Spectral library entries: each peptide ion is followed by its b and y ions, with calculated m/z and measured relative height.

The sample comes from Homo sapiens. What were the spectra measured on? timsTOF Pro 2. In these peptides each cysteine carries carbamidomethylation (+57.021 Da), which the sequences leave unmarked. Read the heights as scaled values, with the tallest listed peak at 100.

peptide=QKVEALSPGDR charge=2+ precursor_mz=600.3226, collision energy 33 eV
257.161	22	b2
356.229	60	b3
444.220	49	y4
485.272	23	b4
531.252	100	y5
644.336	69	y6
669.393	10	b6
715.373	65	y7
756.425	10	b7
844.416	21	y8
943.484	69	y9
1025.526	32	b10

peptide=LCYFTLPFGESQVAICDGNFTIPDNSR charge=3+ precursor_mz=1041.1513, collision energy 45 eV
584.254	26	b4
588.274	100	y5
701.358	42	y6
802.405	37	y7
1042.507	10	b8
1162.534	37	y21²⁺
1395.596	20	y12
1508.680	21	y13

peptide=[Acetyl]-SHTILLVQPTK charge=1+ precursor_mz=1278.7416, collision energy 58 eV
267.109	8	b2
345.213	21	y3
368.156	36	b3
473.272	35	y4
481.241	64	b4
572.340	42	y5
594.325	84	b5
685.424	47	y6
707.409	82	b6
798.508	18	y7
806.477	100	b7
934.536	72	b8
1031.588	19	b9
1149.699	25	y10

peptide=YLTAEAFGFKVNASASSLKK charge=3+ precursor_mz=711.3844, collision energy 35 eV
275.208	100	y2
277.155	42	b2
378.202	18	b3
502.790	38	y10²⁺
566.838	35	y11²⁺
578.282	15	b5
633.393	18	y6
640.372	41	y12²⁺
649.319	22	b6
668.883	30	y13²⁺
720.425	31	y7
742.417	49	y14²⁺
777.936	61	y15²⁺
791.462	33	y8
842.457	61	y16²⁺
853.409	14	b8
877.975	57	y17²⁺
905.505	76	y9
928.499	85	y18²⁺
929.473	17	b18²⁺
985.041	8	y19²⁺
1004.573	38	y10
1128.572	26	b10
1336.758	17	y13

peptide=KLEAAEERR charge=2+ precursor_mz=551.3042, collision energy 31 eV
242.186	100	b2
331.220	51	y2
371.229	59	b3
442.266	24	b4
460.263	96	y3
589.305	14	y4
642.346	12	b6
731.379	37	y6
771.388	13	b7
860.422	28	y7
927.489	12	b8
973.506	30	y8

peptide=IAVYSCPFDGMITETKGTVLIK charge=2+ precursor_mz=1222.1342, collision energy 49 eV
260.197	90	y2
1053.471	51	b9
1089.651	100	y10
1354.617	39	b12
1390.797	45	y13

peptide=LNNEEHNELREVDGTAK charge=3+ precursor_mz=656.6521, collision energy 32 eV
342.177	49	b3
376.219	47	y4
491.246	36	y5
494.775	62	y9²⁺
559.296	52	y10²⁺
870.911	49	y15²⁺
927.932	100	y16²⁺

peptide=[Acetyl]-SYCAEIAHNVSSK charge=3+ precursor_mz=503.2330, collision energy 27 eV
321.177	26	y3
528.278	100	y10²⁺
608.293	18	y11²⁺
671.347	64	y6
681.293	76	b12²⁺
742.384	26	y7
1055.548	17	y10